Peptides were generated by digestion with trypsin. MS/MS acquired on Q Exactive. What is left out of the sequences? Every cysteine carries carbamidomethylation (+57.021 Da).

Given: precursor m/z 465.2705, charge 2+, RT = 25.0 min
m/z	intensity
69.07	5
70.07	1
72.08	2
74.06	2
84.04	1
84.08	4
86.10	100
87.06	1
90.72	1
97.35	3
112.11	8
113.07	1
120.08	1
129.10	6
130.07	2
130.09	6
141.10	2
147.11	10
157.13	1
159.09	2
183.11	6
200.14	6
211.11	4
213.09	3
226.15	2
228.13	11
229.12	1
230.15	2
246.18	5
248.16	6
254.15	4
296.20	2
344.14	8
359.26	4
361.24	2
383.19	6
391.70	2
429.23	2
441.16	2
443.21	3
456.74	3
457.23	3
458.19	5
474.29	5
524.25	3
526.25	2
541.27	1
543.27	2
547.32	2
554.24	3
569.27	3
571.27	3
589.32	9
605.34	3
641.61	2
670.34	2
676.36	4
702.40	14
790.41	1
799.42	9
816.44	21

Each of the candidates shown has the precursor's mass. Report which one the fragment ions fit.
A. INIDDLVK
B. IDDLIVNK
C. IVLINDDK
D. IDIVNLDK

The peptide is INIDDLVK (A). b and y ions matched: 9 for A, 5 for B, 2 for C and 3 for D.

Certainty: almost certain
What each peak is: immonium V = 72.08, immonium K-NH3 = 84.08, immonium L/I = 86.10, immonium N = 87.06, y1-H2O = 129.10, y1-NH3 = 130.09, y1 = 147.11, a2 = 200.14, b2-NH3 = 211.11, b2 = 228.13, int ID = 229.12, y2 = 246.18, int IDD = 344.14, y3 = 359.26, int DDLV = 443.21, int IDDL = 457.23, int NIDD = 458.19, y4 = 474.29, a5 = 543.27, b5-NH3 = 554.24, b5 = 571.27, y5 = 589.32, y6 = 702.40, y7-NH3 = 799.42, y7 = 816.44